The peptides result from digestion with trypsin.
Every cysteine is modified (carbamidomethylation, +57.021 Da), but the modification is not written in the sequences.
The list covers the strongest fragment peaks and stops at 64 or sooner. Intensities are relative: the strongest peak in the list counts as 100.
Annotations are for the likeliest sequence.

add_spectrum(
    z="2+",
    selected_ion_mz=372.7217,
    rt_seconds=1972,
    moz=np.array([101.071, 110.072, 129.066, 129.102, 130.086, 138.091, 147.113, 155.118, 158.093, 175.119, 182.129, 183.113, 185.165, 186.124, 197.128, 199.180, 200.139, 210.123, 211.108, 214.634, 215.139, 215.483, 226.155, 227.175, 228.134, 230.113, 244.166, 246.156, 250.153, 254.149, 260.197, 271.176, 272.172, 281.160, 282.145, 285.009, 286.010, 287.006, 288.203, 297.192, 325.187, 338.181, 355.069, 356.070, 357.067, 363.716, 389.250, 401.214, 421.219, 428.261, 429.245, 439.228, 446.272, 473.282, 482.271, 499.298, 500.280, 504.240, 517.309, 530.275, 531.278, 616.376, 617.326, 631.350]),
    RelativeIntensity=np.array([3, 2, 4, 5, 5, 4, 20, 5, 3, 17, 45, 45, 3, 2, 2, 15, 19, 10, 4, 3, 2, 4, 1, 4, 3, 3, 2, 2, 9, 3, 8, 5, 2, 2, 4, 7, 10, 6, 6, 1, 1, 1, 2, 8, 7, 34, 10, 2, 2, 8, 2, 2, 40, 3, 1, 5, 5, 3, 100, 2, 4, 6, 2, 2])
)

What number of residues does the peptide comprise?
Length: 7 residues.

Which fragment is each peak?
175.12 is y1+ +R, 288.20 is y2+ +L, 389.25 is y3+ +T, 446.27 is y4+ +G, 517.31 is y5+ +A, 616.38 is y6+ +V, 228.13 is b2+ +QV, 158.09 is y1-NH3+, 428.26 is y4-H2O+, 429.25 is y4-NH3+, 214.63 is y4-H2O++, 499.30 is y5-H2O+, 500.28 is y5-NH3+, 250.15 is y5-H2O++, 210.12 is b2-H2O+, 211.11 is b2-NH3+, 281.16 is b3-H2O+, 282.15 is b3-NH3+, 338.18 is b4-H2O+, 439.23 is b5-H2O+, 101.07 is a1+, 200.14 is a2+, 271.18 is a3+, 363.72 is parent-H2O++, 129.07 is int(AG), 197.13 is int(TL-H2O), 215.14 is int(TL), 230.11 is int(AGT)

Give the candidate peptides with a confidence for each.
QVAGTLR
How sure: 0.99

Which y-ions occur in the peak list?
y1, y2, y3, y4, y5 and y6.

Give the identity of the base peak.
Peak at m/z 517.309, assigned y5+: the last 5 residues (AGTLR), charge 1+.

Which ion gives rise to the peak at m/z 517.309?
m/z: 517.309 | Ion: y5+ | Description: the last 5 residues (AGTLR), charge 1+